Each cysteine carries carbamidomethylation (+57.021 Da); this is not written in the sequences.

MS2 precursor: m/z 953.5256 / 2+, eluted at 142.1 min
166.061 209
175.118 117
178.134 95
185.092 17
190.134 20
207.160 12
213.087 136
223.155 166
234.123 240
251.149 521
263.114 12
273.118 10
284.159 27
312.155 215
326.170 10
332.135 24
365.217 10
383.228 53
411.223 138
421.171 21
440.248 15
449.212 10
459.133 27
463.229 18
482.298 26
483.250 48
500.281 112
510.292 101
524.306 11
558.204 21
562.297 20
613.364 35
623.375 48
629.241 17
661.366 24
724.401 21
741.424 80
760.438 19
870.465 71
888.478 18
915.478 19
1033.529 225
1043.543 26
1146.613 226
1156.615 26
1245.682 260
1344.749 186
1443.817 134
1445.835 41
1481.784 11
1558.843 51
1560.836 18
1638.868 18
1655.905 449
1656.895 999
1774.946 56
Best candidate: LHPDVVVIYEQLPLDR 99%
Modified residues: none | Elemental formula: C88H140N22O25 | Theoretical neutral mass: 1905.0360 Da | Bond coverage: 12 of 15 | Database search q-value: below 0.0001 | Protein match: Sm 20.8 (Sm 20.8, P91804) | Position in protein: 84-99 | Species: Schistosoma mansoni
Peaks accounted for:
- b2+, 251.149
- y14+, 1655.905
- y10+, 1245.682
- y9+, 1146.613
- y8+, 1033.529
- int. PDV, 312.155
- y11+, 1344.749
- a2+, 223.155
- int. PDVV, 411.223
- int. PD, 213.087
- y12+, 1443.817
- y1+, 175.118
- y4+, 500.281
- int. PDVVV, 510.292
- y6+, 741.424
- y7+, 870.465
- y15-H2O+, 1774.946
- y13+, 1558.843
- int. PDVVVI, 623.375
- y4-NH3+, 483.250
- y5+, 613.364
- b6+, 661.366
- int. YEQ, 421.171
- y6-NH3+, 724.401
- b5+, 562.297
- b7+, 760.438
- b4+, 463.229
- y14-NH3+, 1638.868
- int. PD-CO, 185.092
- y2-NH3+, 273.118
- int. HPDV, 449.212
- int. PLD, 326.170

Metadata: Source species: Schistosoma mansoni. Peptides were generated by digestion with trypsin.